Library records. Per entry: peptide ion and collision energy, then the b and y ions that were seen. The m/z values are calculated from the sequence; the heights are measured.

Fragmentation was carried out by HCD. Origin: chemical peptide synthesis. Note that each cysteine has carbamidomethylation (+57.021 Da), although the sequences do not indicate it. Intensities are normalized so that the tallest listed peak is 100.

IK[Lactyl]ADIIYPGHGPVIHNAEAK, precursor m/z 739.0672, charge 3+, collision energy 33
147.113	6	y1
218.150	4	y2
314.207	18	b2
347.193	2	y3
385.245	10	b3
500.271	7	b4
532.273	5	y5
586.812	6	y11^2
613.356	4	b5
663.849	25	y13^2
669.331	7	y6
745.381	11	y14^2
782.416	4	y7
801.923	2	y15^2
858.465	5	y16^2
915.979	6	y17^2
951.497	100	y18^2
978.537	8	y9
1035.558	14	y10
1043.577	6	b9
1172.617	3	y11
1229.639	7	y12
1326.691	26	y13
1489.755	5	y14

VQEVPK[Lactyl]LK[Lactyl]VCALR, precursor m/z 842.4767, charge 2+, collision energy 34
175.119	33	y1
228.134	81	b2
288.203	11	y2
357.177	100	b3
359.240	4	y3
456.245	8	b4

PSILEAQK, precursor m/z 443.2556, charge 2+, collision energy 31
147.113	89	y1
185.092	69	b2
275.171	15	y2
298.176	26	b3
346.208	28	y3
394.729	1	y7^2
411.260	8	b4
475.251	29	y4
540.303	6	b5
588.335	46	y5
611.340	9	b6
701.419	48	y6
739.398	1	b7
788.451	100	y7

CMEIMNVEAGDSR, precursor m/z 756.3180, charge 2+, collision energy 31
175.119	20	y1
262.151	59	y2
292.078	52	b2
377.178	4	y3
421.121	100	b3
434.199	9	y4
505.237	20	y5
534.205	13	b4
634.279	60	y6
665.246	4	b5
733.348	23	y7
779.288	1	b6
847.390	40	y8
878.357	1	b7
978.431	76	y9
1007.399	1	b8
1078.437	2	b9
1091.515	35	y10
1220.558	40	y11
1351.598	2	y12

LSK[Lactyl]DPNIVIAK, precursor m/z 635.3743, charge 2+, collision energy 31
147.113	21	y1
201.123	22	b2
218.150	36	y2
272.197	1	y5^2
329.218	1	y6^2
331.234	26	y3
364.185	1	b6^2
377.745	6	y7^2
401.239	5	b3
420.727	2	b7^2
430.302	21	y4
470.261	2	b8^2
516.266	13	b4
526.803	1	b9^2
535.316	13	y9^2
543.386	4	y5
562.322	1	b10^2
578.832	7	y10^2
657.429	5	y6
727.362	7	b6
754.482	100	y7
840.446	5	b7
869.509	59	y8
939.515	5	b8
1052.599	1	b9
1069.625	16	y9
1123.636	1	b10
1156.657	12	y10

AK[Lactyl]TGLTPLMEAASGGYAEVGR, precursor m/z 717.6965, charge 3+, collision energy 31
175.119	27	y1
187.108	16	b3^2
232.140	30	y2
266.148	4	y5^2
272.160	82	b2
331.209	36	y3
371.211	15	b7^2
373.208	35	b3
376.190	13	y7^2
427.753	21	b8^2
430.230	17	b4
460.251	34	y4
493.273	22	b9^2
531.289	46	y5
543.314	38	b5
557.794	3	b10^2
593.313	8	b11^2
644.361	46	b6
649.296	11	y13^2
694.352	23	y6
700.858	2	b14^2
729.369	3	b15^2
741.414	48	b7
751.373	60	y7
754.364	3	y15^2
808.395	98	y8
810.901	2	b16^2
846.419	7	b17^2
854.498	50	b8
861.430	2	y17^2
895.427	100	y9
966.464	80	y10
985.539	6	b9
1037.501	38	y11
1040.523	1	y20^2
1166.544	18	y12
1185.618	4	b11
1297.584	8	y13
1343.688	1	b13
1507.721	5	y15

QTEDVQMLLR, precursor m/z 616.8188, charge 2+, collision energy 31
175.119	100	y1
230.114	10	b2
288.203	33	y2
330.697	5	y5^2
380.231	2	y6^2
401.287	18	y3
532.328	38	y4
552.790	3	y9^2
660.386	45	y5
759.455	26	y6
874.482	36	y7
1003.524	35	y8
1104.572	13	y9

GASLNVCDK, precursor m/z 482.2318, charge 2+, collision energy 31
129.066	61	b2
147.113	100	y1
216.098	52	b3
261.123	9	y4^2
262.140	38	y2
329.182	19	b4
422.170	50	y3
443.225	15	b5
453.721	3	y8^2
521.239	30	y4
635.282	86	y5
748.366	29	y6
817.351	9	b8
835.398	19	y7

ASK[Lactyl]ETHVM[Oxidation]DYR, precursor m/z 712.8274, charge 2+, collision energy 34
159.076	2	b2
175.119	7	y1
338.182	100	y2
359.193	6	b3
413.209	2	b7^2
418.690	3	y6^2
453.209	5	y3
469.213	3	y7^2
488.235	4	b4
533.735	1	y8^2
589.283	2	b5
600.245	10	y4
633.793	5	y9^2
677.309	5	y10^2
699.313	8	y5
726.342	11	b6
825.410	9	b7
836.372	10	y6
937.420	12	y7
972.445	1	b8
1066.462	9	y8
1087.472	13	b9
1250.536	1	b10
1266.578	1	y9
1353.610	1	y10

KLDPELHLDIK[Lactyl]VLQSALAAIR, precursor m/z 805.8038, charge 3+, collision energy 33
175.119	34	y1
242.186	4	b2
288.203	5	y2
357.213	37	b3
359.240	8	y3
415.248	4	y8^2
417.229	4	b7^2
430.277	17	y4
531.285	53	b9^2
543.361	22	y5
583.309	3	b5
587.827	9	b10^2
614.398	28	y6
687.885	62	b11^2
696.393	16	b6
701.430	75	y7
737.419	39	b12^2
793.961	9	b13^2
829.489	84	y8
833.452	10	b7
860.509	4	y15^2
942.573	100	y9
946.536	11	b8
1030.099	13	y18^2
1041.641	57	y10
1061.563	18	b9
1174.647	27	b10
1241.758	38	y11
1354.842	14	y12
1374.763	17	b11
1469.869	20	y13
1473.831	10	b12
1582.953	13	y14
1586.915	4	b13

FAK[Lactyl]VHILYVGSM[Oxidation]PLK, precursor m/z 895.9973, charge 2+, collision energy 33
147.113	20	y1
219.113	6	b2
260.197	12	y2
357.250	60	y3
419.229	100	b3
518.297	12	b4
637.352	10	y11^2
648.339	14	y6
655.356	44	b5
747.407	6	y7
768.440	32	b6
881.524	23	b7
910.470	16	y8
1023.554	25	y9
1044.588	22	b8
1136.638	17	y10
1143.656	16	b9
1273.697	16	y11

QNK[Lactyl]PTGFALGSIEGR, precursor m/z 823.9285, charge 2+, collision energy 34
175.119	4	y1
232.140	8	y2
243.109	8	b2
361.183	3	y3
443.225	16	b3
474.267	2	y4
561.299	3	y5
602.820	6	y12^2
618.321	15	y6
698.347	1	b6
702.878	5	y13^2
731.405	11	y7
802.442	16	y8
916.452	1	b8
949.510	7	y9
1006.532	17	y10
1107.579	12	y11
1204.632	100	y12
1404.748	9	y13